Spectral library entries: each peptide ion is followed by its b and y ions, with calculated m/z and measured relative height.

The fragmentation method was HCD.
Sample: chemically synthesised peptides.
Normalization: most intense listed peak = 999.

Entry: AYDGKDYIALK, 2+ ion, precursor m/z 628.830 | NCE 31
147.113	879	y1
235.108	500	b2
260.197	519	y2
331.234	350	y3
350.135	260	b3
444.318	100	y4
454.266	430	y8++
511.779	999	y9++
535.251	80	b5
593.311	679	y10++
607.381	210	y5
650.278	180	b6
722.408	400	y6
813.341	210	b7
850.503	120	y7
907.525	559	y8
926.425	300	b8
997.463	509	b9
1022.552	929	y9
1110.547	160	b10

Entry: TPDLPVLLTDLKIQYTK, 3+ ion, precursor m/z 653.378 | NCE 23
147.113	40	y1
199.108	243	b2
248.160	27	y2
314.135	175	b3
390.734	13	y6++
411.224	27	y3
427.219	351	b4
447.276	175	y7++
504.790	27	y8++
539.282	27	y4
555.314	54	y9++
611.856	40	y10++
623.340	40	b6
668.398	40	y11++
710.427	13	b13++
717.932	27	y12++
736.424	40	b7
766.458	999	y13++
780.461	27	y6
823.000	121	y14++
849.508	27	b8
880.514	432	y15++
929.040	108	y16++
1008.572	13	y8
1065.583	40	b10
1109.620	27	y9

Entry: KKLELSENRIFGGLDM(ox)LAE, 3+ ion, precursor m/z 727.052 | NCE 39
129.102	999	b2++
148.060	809	y1
219.098	440	y2
257.197	220	b2
370.281	160	b3
499.324	90	b4
549.817	120	b9++
606.359	80	b10++
612.408	90	b5
679.893	110	b11++
708.404	70	b12++
736.915	380	b13++
793.457	170	b14++
828.483	80	b7
850.970	839	b15++
924.488	150	b16++

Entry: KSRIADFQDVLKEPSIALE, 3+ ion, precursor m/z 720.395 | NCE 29
148.060	649	y1
261.145	628	y2
332.182	51	y3
336.195	31	b6++
473.759	103	b8++
531.272	319	b9++
556.357	31	b5
580.807	206	b10++
629.350	62	y6
637.349	124	b11++
671.383	206	b6
701.396	62	b12++
765.917	216	b13++
814.444	21	b14++
818.452	41	b7
857.960	185	b15++
886.488	93	y8
914.502	319	b16++
946.510	51	b8
950.020	999	b17++
999.572	72	y9
1006.562	165	b18++
1061.537	93	b9
1160.606	62	b10
1213.667	31	y11
1273.690	62	b11
1341.726	31	y12

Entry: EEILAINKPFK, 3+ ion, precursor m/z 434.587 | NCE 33
147.113	280	y1
259.092	140	b2
294.181	140	y2
317.190	100	y5++
372.177	30	b3
373.732	340	y6++
391.234	999	y3
409.250	759	y7++
465.792	430	y8++
519.329	230	y4
522.334	50	y9++
633.372	819	y5
746.456	490	y6
817.493	639	y7
930.577	110	y8